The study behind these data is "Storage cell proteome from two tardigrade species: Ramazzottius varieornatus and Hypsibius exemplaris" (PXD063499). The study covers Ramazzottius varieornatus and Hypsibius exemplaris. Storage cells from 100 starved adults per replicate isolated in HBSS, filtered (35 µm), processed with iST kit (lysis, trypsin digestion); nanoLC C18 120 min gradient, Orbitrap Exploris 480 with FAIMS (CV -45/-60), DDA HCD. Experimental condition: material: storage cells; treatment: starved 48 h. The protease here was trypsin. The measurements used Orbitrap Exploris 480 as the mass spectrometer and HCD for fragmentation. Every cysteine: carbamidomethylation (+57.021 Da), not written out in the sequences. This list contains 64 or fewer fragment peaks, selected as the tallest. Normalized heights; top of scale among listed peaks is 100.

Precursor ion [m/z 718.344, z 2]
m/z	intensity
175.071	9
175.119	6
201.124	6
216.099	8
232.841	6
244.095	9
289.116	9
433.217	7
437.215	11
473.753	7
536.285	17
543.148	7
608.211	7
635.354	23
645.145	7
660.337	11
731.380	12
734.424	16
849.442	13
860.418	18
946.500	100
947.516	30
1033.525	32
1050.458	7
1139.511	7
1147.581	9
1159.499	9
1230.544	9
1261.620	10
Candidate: SSGGNSPDVVVRDF (almost certain)
Modifications: none
Formula: C60H94N18O23
Protein match: Metalloendopeptidase (RvY_04440-1, A0A1D1UYF1)
Protein positions: 21-34
Species: Ramazzottius varieornatus
Observed mass: 1434.673 Da
Termini: one end was not made by the enzyme
Stretches of unproven order: R12-F14
What each peak is:
437.22 y3
536.29 y4
635.35 y5
734.42 y6
849.44 y7
946.50 y8
473.75 y8++
1033.53 y9
1147.58 y10
1261.62 y12
175.07 b2
289.12 b4